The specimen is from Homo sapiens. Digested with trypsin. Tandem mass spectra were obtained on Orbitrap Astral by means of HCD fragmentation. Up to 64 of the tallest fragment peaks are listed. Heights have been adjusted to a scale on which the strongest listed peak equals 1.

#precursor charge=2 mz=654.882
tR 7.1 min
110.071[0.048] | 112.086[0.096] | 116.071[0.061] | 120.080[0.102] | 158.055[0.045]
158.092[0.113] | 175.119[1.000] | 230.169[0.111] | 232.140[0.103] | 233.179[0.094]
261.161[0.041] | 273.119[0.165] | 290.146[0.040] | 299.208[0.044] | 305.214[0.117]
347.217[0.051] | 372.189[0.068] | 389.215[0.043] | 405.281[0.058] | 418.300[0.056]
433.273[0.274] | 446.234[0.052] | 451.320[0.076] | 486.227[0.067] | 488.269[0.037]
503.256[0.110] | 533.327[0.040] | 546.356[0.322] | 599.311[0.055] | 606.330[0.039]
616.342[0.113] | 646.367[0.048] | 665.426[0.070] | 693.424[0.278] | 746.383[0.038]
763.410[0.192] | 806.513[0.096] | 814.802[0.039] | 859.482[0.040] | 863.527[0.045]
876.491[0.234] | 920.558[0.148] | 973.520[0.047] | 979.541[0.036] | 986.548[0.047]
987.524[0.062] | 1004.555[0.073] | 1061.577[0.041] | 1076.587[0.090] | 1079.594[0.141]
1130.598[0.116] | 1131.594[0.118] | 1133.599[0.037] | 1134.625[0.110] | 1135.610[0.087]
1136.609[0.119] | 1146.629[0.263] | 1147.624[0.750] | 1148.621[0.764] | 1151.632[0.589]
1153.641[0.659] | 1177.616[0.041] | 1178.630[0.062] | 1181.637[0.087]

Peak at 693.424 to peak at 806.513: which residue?
They sit 113.089 apart, and that matches leucine or isoleucine (L/I) (residue mass 113.084).

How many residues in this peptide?
Peptide length = 9 residues.

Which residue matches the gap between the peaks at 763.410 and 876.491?
The gap comes to 113.081. The residue that fits is leucine or isoleucine (L/I), residue mass 113.084.

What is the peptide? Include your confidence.
- [TMTpro]-QLFLGGVDR 0.99

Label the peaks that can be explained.
- 175.119: y1
- 546.356: b2
- 693.424: b3
- 433.273: b1
- 876.491: y8
- 763.410: y7
- 273.119: y2-NH3
- 920.558: b6
- 305.214: tag ion
- 616.342: y6
- 158.092: y1-NH3
- 503.256: y5
- 120.080: imm F
- 806.513: b4
- 112.086: imm R-NH3
- 665.426: a3
- 372.189: y3-NH3
- 486.227: y5-NH3
- 405.281: a1
- 599.311: y6-NH3
- 446.234: y4
- 646.367: p-NH3^2+
- 863.527: b5
- 389.215: y3
- 261.161: int(LF)
- 290.146: y2
- 746.383: y7-NH3

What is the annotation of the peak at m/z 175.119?
The peak at m/z 175.119 comes from y1, that is, the last residue (R), charge 1+.

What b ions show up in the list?
b1, b2, b3, b4, b5 and b6.

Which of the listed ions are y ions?
y1, y2, y3, y4, y5, y6, y7 and y8.

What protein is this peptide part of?
ADP/ATP translocase 1 (SLC25A4, P12235), residues 97 to 105.